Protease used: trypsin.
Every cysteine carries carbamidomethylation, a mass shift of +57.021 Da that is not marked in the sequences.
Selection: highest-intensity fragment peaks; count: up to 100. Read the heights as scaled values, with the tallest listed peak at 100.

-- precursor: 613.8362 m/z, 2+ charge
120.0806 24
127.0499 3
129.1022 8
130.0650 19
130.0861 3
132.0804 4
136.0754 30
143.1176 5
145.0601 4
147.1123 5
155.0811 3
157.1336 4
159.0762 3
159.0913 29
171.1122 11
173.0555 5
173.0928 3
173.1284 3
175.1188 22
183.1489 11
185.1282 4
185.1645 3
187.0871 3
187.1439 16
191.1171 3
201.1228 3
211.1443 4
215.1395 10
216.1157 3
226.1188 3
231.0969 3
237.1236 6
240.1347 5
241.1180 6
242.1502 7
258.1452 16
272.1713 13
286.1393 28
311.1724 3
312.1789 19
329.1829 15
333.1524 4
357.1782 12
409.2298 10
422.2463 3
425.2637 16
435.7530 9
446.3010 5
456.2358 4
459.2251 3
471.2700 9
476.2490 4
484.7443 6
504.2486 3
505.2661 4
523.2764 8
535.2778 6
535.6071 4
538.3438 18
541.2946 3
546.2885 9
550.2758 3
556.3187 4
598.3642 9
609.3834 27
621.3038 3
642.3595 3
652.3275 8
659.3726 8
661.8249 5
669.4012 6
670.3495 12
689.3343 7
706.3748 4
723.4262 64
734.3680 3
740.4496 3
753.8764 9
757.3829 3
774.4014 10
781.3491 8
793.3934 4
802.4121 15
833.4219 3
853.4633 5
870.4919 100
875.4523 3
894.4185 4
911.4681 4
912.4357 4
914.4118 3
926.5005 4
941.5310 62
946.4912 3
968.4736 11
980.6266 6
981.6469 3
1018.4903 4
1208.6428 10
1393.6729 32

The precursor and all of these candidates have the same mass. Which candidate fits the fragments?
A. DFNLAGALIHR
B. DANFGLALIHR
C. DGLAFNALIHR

C, namely DGLAFNALIHR. Compare the matched b and y ions: 8 for A, 8 for B and 17 for C.

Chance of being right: 0.99
Matched peaks: 175.1188 -> y1, 312.1789 -> y2, 425.2637 -> y3, 538.3438 -> y4, 609.3834 -> y5, 723.4262 -> y6, 870.4919 -> y7, 435.7530 -> y7++, 941.5310 -> y8, 471.2700 -> y8++, 556.3187 -> y10++, 173.0555 -> b2, 286.1393 -> b3, 357.1782 -> b4, 504.2486 -> b5, 689.3343 -> b7, 802.4121 -> b8, 853.4633 -> y7-NH3, 145.0601 -> a2, 258.1452 -> a3, 329.1829 -> a4, 476.2490 -> a5, 143.1176 -> int(GL-CO), 157.1336 -> int(LA-CO), 171.1122 -> int(GL), 185.1282 -> int(LA), 242.1502 -> int(GLA), 120.0806 -> Imm-F